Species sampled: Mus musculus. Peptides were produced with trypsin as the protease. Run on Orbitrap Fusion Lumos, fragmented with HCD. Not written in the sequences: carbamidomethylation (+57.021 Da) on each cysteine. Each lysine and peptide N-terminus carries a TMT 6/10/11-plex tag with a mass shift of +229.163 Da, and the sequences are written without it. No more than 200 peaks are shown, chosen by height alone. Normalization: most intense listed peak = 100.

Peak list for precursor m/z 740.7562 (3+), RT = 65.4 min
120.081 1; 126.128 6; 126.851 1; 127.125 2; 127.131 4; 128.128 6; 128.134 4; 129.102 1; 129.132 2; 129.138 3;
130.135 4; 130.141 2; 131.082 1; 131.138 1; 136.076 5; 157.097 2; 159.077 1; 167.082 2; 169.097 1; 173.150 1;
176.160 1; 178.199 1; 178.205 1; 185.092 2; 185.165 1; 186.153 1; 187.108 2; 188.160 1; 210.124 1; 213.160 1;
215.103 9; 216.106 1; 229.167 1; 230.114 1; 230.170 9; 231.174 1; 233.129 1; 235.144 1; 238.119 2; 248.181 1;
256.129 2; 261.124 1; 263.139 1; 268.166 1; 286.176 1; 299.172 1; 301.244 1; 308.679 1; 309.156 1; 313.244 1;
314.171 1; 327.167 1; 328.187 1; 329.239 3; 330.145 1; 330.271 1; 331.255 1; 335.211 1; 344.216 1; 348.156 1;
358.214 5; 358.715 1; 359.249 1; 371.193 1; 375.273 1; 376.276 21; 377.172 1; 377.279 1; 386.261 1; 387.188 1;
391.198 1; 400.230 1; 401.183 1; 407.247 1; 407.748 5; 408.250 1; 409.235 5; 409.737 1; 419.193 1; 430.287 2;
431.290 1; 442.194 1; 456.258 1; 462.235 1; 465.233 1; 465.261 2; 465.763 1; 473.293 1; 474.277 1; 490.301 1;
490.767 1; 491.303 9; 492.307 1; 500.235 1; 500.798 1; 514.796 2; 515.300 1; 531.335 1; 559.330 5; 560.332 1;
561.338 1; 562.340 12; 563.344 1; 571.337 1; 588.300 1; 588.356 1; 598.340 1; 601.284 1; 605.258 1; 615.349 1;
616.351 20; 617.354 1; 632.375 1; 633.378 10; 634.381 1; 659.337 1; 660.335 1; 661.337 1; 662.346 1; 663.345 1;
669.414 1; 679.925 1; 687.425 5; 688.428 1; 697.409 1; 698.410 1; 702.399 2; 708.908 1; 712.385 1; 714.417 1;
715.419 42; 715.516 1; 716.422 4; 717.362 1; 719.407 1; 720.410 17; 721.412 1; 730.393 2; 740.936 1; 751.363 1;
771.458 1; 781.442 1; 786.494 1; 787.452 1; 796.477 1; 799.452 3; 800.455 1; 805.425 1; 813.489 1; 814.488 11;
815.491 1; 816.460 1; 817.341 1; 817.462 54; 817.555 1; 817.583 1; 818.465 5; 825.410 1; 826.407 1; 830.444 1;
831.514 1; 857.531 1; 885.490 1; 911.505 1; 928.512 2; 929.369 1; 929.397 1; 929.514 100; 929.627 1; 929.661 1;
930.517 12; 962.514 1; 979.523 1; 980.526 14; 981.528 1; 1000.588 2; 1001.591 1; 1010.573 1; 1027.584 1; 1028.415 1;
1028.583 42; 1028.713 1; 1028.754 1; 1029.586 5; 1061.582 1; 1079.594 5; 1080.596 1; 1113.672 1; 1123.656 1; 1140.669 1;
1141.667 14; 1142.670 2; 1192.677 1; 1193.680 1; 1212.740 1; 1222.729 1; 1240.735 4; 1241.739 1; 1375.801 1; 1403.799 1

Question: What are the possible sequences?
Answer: VTEGVVDVIVYPSAADK (confidence 99%)

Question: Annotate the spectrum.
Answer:
- reporter ion, 126.13
- reporter ion, 127.13
- reporter ion, 127.13
- reporter ion, 128.13
- reporter ion, 128.13
- int. GV-CO, 129.10
- reporter ion, 129.13
- reporter ion, 129.14
- reporter ion, 130.14
- reporter ion, 130.14
- int. SA-CO, 131.08
- reporter ion, 131.14
- Imm-Y, 136.08
- int. GV, 157.10
- int. SA, 159.08
- int. PS-H2O, 167.08
- int. PS, 185.09
- int. VI-CO, 185.17
- int. VD-CO, 187.11
- int. VI, 213.16
- int. VD, 215.10
- int. VD isotope, 216.11
- int. SAA, 230.11
- tag ion, 230.17
- tag ion isotope, 231.17
- int. YP-CO, 233.13
- int. VY-CO, 235.14
- int. PSA-H2O, 238.12
- int. PSA, 256.13
- int. YP, 261.12
- int. VY, 263.14
- a1, 301.24
- y4-NH3²⁺, 308.68
- int. VVD, 314.17
- int. PSAA, 327.17
- int. DVI, 328.19
- b1, 329.24
- int. YPS-H2O, 330.15
- int. YPS, 348.16
- y1-NH3, 359.25
- int. GVVD, 371.19
- y1, 376.28
- y1 isotope, 377.28
- int. TEGV, 387.19
- y6-H2O²⁺, 400.23
- y6²⁺, 409.24
- y6²⁺ isotope, 409.74
- int. YPSA, 419.19
- b2, 430.29
- b2 isotope, 431.29
- int. PSAAD, 442.19
- y2-H2O, 473.29
- y2-NH3, 474.28
- y7²⁺, 490.77
- y2, 491.30
- y2 isotope, 492.31
- a3, 531.34
- b3, 559.33
- b3 isotope, 560.33
- y3, 562.34
- y3 isotope, 563.34
- a4, 588.36
- b4-H2O, 598.34
- b4, 616.35
- b4 isotope, 617.35
- y4, 633.38
- y4 isotope, 634.38
- a5, 687.43
- a5 isotope, 688.43
- b5-H2O, 697.41
- b5-H2O isotope, 698.41
- y5-H2O, 702.40
- b5, 715.42
- b5 isotope, 716.42
- y5, 720.41
- y5 isotope, 721.41
- a6, 786.49
- b6-H2O, 796.48
- y6-H2O, 799.45
- y6-H2O isotope, 800.46
- b6, 814.49
- b6 isotope, 815.49
- y6, 817.46
- y6 isotope, 818.47
- b7-H2O, 911.51
- b7, 929.51
- b7 isotope, 930.52
- y7-H2O, 962.51
- y7, 980.53
- y7 isotope, 981.53
- a8, 1000.59
- a8 isotope, 1001.59
- b8-H2O, 1010.57
- b8, 1028.58
- b8 isotope, 1029.59
- y8-H2O, 1061.58
- y8, 1079.59
- y8 isotope, 1080.60
- a9, 1113.67
- b9-H2O, 1123.66
- b9, 1141.67
- b9 isotope, 1142.67
- y9, 1192.68
- y9 isotope, 1193.68
- a10, 1212.74
- b10-H2O, 1222.73
- b10, 1240.74
- b10 isotope, 1241.74
- a11, 1375.80
- b11, 1403.80

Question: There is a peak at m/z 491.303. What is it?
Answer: At m/z 491.303: y2, corresponding to the last 2 residues (DK), charge 1+.

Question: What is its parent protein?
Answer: APOBEC1 complementation factor (A1cf, Q5YD48), residues 159 to 175.

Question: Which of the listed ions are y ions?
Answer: y1, y2, y3, y4, y5, y6, y7, y8 and y9.

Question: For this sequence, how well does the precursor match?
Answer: Theory gives m/z 740.7558; the error is then +0.6 ppm.